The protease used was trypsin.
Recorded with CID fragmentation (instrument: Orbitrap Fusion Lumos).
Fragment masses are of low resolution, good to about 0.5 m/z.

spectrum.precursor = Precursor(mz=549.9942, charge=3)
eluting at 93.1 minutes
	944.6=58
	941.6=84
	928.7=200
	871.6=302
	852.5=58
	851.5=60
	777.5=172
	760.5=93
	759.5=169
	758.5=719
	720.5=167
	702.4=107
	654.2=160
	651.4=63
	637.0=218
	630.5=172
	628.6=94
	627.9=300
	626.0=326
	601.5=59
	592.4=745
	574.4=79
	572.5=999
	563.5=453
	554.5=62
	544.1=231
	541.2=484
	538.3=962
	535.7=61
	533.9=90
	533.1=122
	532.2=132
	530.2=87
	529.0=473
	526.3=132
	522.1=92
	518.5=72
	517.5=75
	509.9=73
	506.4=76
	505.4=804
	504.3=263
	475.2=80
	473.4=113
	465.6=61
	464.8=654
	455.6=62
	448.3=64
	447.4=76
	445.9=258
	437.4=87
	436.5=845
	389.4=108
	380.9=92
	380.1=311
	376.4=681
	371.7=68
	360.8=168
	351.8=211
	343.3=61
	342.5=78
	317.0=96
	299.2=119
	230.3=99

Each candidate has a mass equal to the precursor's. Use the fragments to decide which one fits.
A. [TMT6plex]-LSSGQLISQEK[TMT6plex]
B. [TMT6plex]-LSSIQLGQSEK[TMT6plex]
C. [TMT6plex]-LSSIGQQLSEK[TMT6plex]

Option: B; peptide: [TMT6plex]-LSSIQLGQSEK[TMT6plex].

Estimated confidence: 0.99
Ion assignments: y4++ at 360.8, y1 at 376.4, b5++ at 380.1, y5++ at 389.4, b6++ at 436.5, y6++ at 445.9, b7++ at 464.8, y2 at 505.4, y2 isotope at 506.4, y7++ at 509.9, b3 at 517.5, b8++ at 529.0, prec-H2O+++ at 544.1, b9-H2O++ at 563.5, b9++ at 572.5, y3-H2O at 574.4, y3 at 592.4, b10-H2O++ at 627.9, b4 at 630.5, b10++ at 637.0, y4-H2O at 702.4, y4 at 720.5, b5 at 758.5, b5 isotope at 759.5, y5 at 777.5, b6 at 871.6, b7 at 928.7